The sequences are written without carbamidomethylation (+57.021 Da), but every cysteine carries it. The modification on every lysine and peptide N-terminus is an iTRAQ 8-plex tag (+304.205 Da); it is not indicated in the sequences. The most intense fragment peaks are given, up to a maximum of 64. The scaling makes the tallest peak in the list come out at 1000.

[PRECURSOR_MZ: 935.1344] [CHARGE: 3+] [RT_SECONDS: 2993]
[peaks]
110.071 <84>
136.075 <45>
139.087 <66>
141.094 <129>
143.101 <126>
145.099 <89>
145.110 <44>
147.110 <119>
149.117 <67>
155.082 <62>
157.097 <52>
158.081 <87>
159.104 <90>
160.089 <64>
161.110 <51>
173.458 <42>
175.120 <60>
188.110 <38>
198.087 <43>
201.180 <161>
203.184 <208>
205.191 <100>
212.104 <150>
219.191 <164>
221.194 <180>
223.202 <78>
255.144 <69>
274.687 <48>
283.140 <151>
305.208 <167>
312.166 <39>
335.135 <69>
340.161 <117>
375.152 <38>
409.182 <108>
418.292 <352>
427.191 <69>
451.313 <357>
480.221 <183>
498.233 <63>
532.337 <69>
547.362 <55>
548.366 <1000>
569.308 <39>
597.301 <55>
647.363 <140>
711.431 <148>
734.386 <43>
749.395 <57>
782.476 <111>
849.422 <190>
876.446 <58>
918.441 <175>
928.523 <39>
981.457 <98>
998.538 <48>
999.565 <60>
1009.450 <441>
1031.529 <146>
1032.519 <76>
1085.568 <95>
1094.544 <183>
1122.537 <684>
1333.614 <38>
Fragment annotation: 451.31 y(1) +K | 548.37 y(2) +P | 274.69 y(2)^2 | 711.43 y(3) +Y | 782.48 y(4) +A | 998.54 y(6) +SE | 1085.57 y(7) +S | 418.29 b(1) +L | 532.34 b(2) +N | 647.36 b(3) +D | 734.39 b(4) +S | 849.42 b(5) +D | 1009.45 b(6) +C | 1122.54 b(7) +I | 1333.61 b(10) +PGG | 981.46 a(6) | 1094.54 a(7) | 155.08 internal-PG | 283.14 internal-PGGA | 340.16 internal-PGGAG | 427.19 internal-PGGAGS | 136.08 immonium Y | 305.21 tag ion
First choice: LNDSDCIPGGAGSAVSSEAYPK
ID confidence: almost certain
Mods: only the fixed ones
Elemental formula: C105[13C]14H191N31[15N]2O42S
Share of listed intensity explained: 56%
Backbone bonds with an ion: 14 of 21
Residues whose order the peaks leave open: P8-G10, A11-V15, S17-E18

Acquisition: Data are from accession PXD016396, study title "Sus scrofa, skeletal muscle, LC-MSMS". The specimen is from Sus scrofa domesticus. Experimental condition: run type: fraction series; strain: Duroc x Landrace x Large White crossbred; material: longissimus dorsi skeletal muscle; multiplexed diets: control (1.31% lysine), lysine deficiency (0.83% lysine), lysine rescue, pooled reference; fraction: 10. The enzyme used for digestion was trypsin. Run on Orbitrap Fusion, fragmented with HCD.